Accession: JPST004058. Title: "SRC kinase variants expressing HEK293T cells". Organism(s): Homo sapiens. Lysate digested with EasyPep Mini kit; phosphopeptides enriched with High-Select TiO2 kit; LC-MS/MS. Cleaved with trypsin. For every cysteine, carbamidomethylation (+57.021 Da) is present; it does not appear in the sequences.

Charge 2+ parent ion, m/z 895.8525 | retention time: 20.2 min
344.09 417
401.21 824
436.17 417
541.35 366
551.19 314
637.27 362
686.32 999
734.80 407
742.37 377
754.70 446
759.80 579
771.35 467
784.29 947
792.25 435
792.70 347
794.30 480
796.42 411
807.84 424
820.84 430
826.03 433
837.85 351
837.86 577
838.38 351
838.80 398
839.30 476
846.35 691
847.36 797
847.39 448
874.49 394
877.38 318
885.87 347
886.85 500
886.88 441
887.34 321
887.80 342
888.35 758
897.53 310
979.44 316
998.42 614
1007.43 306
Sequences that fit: {"FCQDNQTISS[Phospho]EPER": "tentative", "FCQDNQTIS[Phospho]SEPER": "doubtful"}
The doubt is over which residue is modified.
Protein match: A-kinase anchor protein 9 (AKAP9, Q99996)
Taxon: Homo sapiens
Explained peaks, taking the likeliest candidate: 401.21 [y3], 436.17 [b3], 551.19 [b4], 686.32 [y6-H3PO4], 784.29 [y6], 886.85 [p-H2O^2+], 887.34 [p-NH3^2+], 979.44 [a8], 998.42 [y8], 1007.43 [b8]